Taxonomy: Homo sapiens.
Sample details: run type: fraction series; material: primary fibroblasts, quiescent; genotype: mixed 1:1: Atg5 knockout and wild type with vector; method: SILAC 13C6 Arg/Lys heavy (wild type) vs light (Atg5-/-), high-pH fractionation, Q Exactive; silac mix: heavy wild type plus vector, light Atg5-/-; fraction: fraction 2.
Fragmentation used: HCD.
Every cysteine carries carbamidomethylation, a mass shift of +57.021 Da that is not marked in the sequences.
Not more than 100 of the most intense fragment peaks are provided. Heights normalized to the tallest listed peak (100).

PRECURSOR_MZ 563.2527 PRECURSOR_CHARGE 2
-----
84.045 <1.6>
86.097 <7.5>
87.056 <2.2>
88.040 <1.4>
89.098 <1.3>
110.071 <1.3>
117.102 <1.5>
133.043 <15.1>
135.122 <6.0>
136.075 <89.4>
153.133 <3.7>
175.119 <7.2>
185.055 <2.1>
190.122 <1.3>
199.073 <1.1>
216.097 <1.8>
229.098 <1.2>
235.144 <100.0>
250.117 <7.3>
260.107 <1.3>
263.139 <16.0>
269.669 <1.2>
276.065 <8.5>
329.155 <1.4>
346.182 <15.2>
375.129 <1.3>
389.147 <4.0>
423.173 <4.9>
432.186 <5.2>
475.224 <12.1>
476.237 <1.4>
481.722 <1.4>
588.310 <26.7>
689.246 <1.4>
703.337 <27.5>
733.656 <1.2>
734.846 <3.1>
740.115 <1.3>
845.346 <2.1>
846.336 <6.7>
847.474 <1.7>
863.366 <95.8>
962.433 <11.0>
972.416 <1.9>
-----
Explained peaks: {"175.119": "y1 +R", "346.182": "y3 +GN", "475.224": "y4 +E", "588.310": "y5 +L", "703.337": "y6 +D", "863.366": "y7 +C", "432.186": "y7++", "962.433": "y8 +V", "481.722": "y8++", "263.139": "b2 +YV", "423.173": "b3 +C", "329.155": "y3-NH3", "845.346": "y7-H2O", "846.336": "y7-NH3", "235.144": "a2", "260.107": "internal VC", "276.065": "internal CD", "389.147": "internal CDL", "84.045": "Imm-E-H2O", "86.097": "Imm-L/I", "87.056": "Imm-N", "88.040": "Imm-D", "133.043": "Imm-C(cam)", "136.075": "Imm-Y"}
Peptide call: YVCDLEGNR (firm)
Elemental formula: C46H72N14O17S
Share of listed intensity explained: 92%
Bonds covered: 7 of 8
From protein: Nicotinamide N-methyltransferase (NNMT, P40261)
Residues: 113-121
Species: Homo sapiens
Stretches of unproven order: G7-N8